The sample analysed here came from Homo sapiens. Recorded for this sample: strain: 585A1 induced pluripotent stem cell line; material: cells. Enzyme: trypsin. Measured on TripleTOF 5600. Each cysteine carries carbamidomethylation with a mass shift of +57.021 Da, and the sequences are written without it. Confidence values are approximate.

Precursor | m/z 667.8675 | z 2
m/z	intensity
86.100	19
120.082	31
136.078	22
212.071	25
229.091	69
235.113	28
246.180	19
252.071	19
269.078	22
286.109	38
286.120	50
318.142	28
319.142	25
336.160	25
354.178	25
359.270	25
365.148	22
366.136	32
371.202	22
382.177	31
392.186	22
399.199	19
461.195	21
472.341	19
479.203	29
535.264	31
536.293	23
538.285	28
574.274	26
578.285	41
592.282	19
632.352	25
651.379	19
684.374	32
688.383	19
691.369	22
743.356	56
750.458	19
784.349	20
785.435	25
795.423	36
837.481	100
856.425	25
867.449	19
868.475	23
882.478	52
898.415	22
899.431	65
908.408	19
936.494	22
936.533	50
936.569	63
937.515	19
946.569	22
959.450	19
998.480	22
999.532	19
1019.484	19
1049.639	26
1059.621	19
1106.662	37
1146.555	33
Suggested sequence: NNGIVSYDLLVK 99%
Mods: none
Chemical formula: C60H99N15O19
Precursor mass error: -2.8 ppm
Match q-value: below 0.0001
Precursor neutral mass: 1333.720 Da
Residues whose order the peaks leave open: Y7-D8, V11-K12
Assigned peaks: 136.078 = imm Y, 212.071 = b2-NH3, 229.091 = b2, 246.180 = y2, 286.120 = b3, 359.270 = y3, 382.177 = b4-NH3, 392.186 = YDL internal, 399.199 = b4, 472.341 = y4, 750.458 = y6, 837.481 = y7, 936.533 = y8, 959.450 = b9-NH3, 1049.639 = y9, 1106.662 = y10